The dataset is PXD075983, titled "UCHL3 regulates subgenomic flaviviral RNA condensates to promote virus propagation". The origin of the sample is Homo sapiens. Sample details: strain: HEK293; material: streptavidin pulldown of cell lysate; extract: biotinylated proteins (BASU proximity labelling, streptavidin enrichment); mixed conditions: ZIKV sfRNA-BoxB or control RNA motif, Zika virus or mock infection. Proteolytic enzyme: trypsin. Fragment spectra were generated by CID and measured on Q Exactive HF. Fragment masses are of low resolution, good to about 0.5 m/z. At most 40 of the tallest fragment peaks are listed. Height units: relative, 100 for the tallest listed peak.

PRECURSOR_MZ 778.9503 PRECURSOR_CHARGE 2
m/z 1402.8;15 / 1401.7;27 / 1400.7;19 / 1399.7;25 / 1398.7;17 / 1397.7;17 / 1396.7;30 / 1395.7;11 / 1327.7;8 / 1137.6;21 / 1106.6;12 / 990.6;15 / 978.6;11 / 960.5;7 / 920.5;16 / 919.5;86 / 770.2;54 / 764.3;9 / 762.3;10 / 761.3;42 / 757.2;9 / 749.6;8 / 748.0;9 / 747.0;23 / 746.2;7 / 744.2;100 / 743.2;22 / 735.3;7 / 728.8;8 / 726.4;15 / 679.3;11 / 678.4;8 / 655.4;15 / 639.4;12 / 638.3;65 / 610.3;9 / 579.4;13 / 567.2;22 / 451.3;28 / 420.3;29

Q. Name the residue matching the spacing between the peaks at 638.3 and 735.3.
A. The distance between the peaks is 97.0, which fits the residue mass of proline (P), 97.1.

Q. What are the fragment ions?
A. y1+ +K(tmtpro) at 451.3 | y2+ +Q at 579.4 | y3+ +V at 678.4 | y6+ +PGS at 919.5 | y7+ +A at 990.6 | y8+ +F at 1137.6 | b1+ +(tmtpro)-D at 420.3 | b2+ +F at 567.2 | b3+ +A at 638.3 | b4+ +P at 735.3 | b7+ +GSV at 978.6 | b8+ +Q at 1106.6 | b7-H2O+ at 960.5 | a3+ at 610.3 | p-H2O++ at 770.2 | b3+ isotope at 639.4 | y6+ isotope at 920.5

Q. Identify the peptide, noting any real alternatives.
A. (tmtpro)-DFAPGSVQK(tmtpro)
Est. probability: 0.99
Runners-up: none in contention

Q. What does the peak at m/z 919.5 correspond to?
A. The ion at m/z 919.5 is y6+, corresponding to the last 6 residues (PGSVQK), charge 1+.

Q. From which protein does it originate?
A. Hydroperoxide isomerase ALOXE3 (ALOXE3, Q9BYJ1), residues 44 to 52.